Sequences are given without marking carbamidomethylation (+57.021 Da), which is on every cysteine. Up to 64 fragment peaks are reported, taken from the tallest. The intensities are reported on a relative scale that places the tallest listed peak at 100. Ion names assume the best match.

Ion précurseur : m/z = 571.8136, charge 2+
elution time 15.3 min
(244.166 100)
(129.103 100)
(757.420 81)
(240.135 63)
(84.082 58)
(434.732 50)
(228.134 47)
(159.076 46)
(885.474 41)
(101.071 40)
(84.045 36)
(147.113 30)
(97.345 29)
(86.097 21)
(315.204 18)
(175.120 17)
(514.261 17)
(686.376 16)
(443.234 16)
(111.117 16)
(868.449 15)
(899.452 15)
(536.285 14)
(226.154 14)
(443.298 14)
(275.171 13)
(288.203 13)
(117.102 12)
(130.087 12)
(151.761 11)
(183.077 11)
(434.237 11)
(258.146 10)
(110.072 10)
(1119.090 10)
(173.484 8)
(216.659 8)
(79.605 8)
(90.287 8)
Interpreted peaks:
y1 +K 147.113
y2 +P 244.166
y3 +A 315.204
y4 +K 443.298
y6 +QD 686.376
y7 +A 757.420
y8 +Q 885.474
y10++ +SV 536.285
b2 +AS 159.076
b3 +V 258.146
b9 899.452
y1-H2O 129.103
y1-NH3 130.087
y2-H2O 226.154
y8-NH3 868.449
y8-H2O++ 434.237
y8-NH3++ 434.732
b3-H2O 240.135
internal-VQ 228.134
immonium Q-NH3 84.045
immonium K-NH3 84.082
immonium Q 101.071
Possible sequences:
* ASVQAQDKAPK (prob. 99%)
PTMs: none
Precursor mass error: +3.1 ppm
Share of listed intensity explained: 78%
Bonds covered: 9 of 10
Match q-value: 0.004
Observed mass: 1141.613 Da

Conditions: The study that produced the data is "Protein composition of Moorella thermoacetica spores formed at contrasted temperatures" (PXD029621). Origin (species): Moorella thermoacetica ATCC 39073. Spores lysed by bead beating, proteins given a short SDS-PAGE migration and in-gel trypsin digestion; nanoLC C18 75-min gradient on a Q Exactive Plus, data-dependent HCD, label-free spectral counting. Conditions of this sample: strain: ATCC 39073; material: spores; treatment: sporulation at 55 °C; medium: meat liver agar; extract: total spore protein extract. The digestion used trypsin. Instrument and fragmentation method: Exactive Plus, HCD.